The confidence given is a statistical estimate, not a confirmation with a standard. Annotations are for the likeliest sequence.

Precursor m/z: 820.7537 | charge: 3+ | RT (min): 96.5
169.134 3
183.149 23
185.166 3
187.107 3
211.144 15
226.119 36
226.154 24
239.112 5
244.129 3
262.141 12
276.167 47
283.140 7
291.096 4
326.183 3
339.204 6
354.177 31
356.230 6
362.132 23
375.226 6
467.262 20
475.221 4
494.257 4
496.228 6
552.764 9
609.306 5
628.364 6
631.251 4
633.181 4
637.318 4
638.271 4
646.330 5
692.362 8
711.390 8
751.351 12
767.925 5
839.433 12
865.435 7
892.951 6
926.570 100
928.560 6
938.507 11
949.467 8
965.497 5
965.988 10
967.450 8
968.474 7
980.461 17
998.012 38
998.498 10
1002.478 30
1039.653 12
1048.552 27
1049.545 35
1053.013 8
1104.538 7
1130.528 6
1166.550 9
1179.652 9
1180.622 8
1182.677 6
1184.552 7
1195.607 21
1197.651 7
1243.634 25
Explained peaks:
- y2, 262.14
- y3, 375.23
- y6, 692.36
- y7, 839.43
- y8, 1002.48
- y10, 1243.63
- b2, 211.14
- b3, 339.20
- b4, 467.26
- b9, 967.45
- b10, 1104.54
- b10^2, 552.76
- b11^2, 609.31
- y2-H2O, 244.13
- y6-CH4SO, 628.36
- y18-NH3^2, 1053.01
- b9-H2O, 949.47
- a2, 183.15
- QPG internal, 283.14
- PQQ internal, 354.18
- PGQMSH internal, 638.27
Top candidate: LPQQPGQMSHILQYFGM(ox)LLDK
Chance of being right: 99%
Other contenders: none found
Monoisotopic mass: 2459.2341 Da; Precursor error: +2.1 ppm; Share of listed intensity explained: 30%; Backbone bonds with an ion: 11 of 20; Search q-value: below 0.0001; Organism: Sordaria macrospora; Neutral mass: 2459.239 Da; Stretches of unproven order: L1-P2, P5-S9, L12-Q13, G16-L18, D20-K21

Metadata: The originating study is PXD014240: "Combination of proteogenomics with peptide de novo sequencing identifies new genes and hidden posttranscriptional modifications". Sample source (organism): Sordaria macrospora. Conditions of this sample: strain: R19027 (wild type); genotype: wild type; genome: PRJNA391581; material: mycelium; time: 7 days; medium: BMM liquid medium; method: trypsin digestion, pH 8. Digestion enzyme: trypsin.